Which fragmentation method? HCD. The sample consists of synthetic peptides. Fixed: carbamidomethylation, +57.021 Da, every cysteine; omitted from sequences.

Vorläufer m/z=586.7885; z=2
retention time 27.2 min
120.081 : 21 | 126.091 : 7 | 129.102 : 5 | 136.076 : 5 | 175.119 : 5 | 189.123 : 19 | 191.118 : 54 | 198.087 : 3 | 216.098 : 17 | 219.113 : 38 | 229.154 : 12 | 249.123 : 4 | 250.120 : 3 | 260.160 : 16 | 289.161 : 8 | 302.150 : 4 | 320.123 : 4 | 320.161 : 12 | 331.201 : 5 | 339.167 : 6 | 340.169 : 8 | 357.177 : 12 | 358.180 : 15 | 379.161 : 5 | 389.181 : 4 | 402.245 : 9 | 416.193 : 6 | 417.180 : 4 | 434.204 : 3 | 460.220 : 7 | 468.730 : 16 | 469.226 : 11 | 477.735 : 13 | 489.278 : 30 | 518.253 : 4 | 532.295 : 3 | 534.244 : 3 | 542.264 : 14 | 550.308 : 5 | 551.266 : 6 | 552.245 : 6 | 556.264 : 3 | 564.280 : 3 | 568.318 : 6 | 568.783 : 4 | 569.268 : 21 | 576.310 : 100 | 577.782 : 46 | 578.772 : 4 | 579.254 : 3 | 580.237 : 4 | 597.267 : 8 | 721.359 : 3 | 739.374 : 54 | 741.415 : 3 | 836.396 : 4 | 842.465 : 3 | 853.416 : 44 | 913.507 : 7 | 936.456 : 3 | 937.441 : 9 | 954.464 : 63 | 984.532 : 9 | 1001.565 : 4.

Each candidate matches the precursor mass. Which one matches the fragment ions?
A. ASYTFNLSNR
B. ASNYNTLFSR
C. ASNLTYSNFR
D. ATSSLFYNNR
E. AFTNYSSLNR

Answer: E
The counts of b and y ions that match are 4 for A, 2 for B, 2 for C, 4 for D and 14 for E.

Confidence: 99%
What each peak is: 175.119: y1; 289.161: y2; 402.245: y3; 489.278: y4; 576.310: y5; 739.374: y6; 853.416: y7; 954.464: y8; 477.735: y8 2+; 551.266: y9 2+; 219.113: b2; 320.161: b3; 434.204: b4; 597.267: b5; 721.359: y6-H2O; 836.396: y7-NH3; 936.456: y8-H2O; 937.441: y8-NH3; 468.730: y8-H2O 2+; 469.226: y8-NH3 2+; 542.264: y9-H2O 2+; 302.150: b3-H2O; 416.193: b4-H2O; 417.180: b4-NH3; 579.254: b5-H2O; 580.237: b5-NH3; 191.118: a2; 569.268: a5; 577.782: parent-H2O 2+; 198.087: internal TN-H2O; 216.098: internal TN; 249.123: internal FT; 379.161: internal TNY; 120.081: imm F; 136.076: imm Y